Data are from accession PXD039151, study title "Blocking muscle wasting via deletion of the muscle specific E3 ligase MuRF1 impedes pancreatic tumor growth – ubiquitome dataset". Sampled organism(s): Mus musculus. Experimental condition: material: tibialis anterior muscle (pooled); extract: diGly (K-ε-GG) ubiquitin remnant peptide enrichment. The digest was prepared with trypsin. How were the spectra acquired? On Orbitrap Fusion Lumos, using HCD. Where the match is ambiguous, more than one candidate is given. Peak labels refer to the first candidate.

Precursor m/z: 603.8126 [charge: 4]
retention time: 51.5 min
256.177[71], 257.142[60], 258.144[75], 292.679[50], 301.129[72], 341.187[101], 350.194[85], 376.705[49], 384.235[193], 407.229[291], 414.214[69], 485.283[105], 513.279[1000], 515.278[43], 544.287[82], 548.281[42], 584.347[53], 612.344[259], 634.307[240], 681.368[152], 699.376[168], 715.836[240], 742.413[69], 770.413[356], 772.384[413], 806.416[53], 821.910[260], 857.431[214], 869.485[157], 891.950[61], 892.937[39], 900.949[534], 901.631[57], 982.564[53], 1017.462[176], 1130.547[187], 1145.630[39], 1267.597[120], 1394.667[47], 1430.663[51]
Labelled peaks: 407.229 -> y3 +PYK, 544.287 -> y4 +H, 1017.462 -> y8, 1130.547 -> y9 +L, 1267.597 -> y10 +H, 634.307 -> y10²⁺, 1430.663 -> y11 +Y, 715.836 -> y11²⁺, 772.384 -> y12²⁺ +L, 821.910 -> y13²⁺ +V, 548.281 -> y13³⁺, 857.431 -> y14²⁺ +A, 900.949 -> y15²⁺ +S, 256.177 -> b2 +RV, 384.235 -> b3 +Q, 513.279 -> b4 +E, 257.142 -> b4²⁺, 612.344 -> b5 +V, 699.376 -> b6 +S, 350.194 -> b6²⁺, 770.413 -> b7 +A, 869.485 -> b8 +V, 982.564 -> b9 +L, 1145.630 -> b10 +Y, 891.950 -> y15-H2O²⁺, 681.368 -> b6-H2O, 341.187 -> b6-H2O²⁺, 376.705 -> b7-H2O²⁺, 485.283 -> a4, 584.347 -> a5, 258.144 -> int VSA, 301.129 -> int YH, 414.214 -> int LYH
Matches:
  RVQEVSAVLYHLDQTEHPYK [99%]
Elemental formula: C108H166N30O33
Bond coverage: 13 of 19
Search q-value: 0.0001
Source protein: Ryanodine receptor 1 (Ryr1, E9PZQ0)
Residues: 3596-3615
Species: Mus musculus
Order not fixed by the main ion series: R1-V2, D13-E16, P18-K20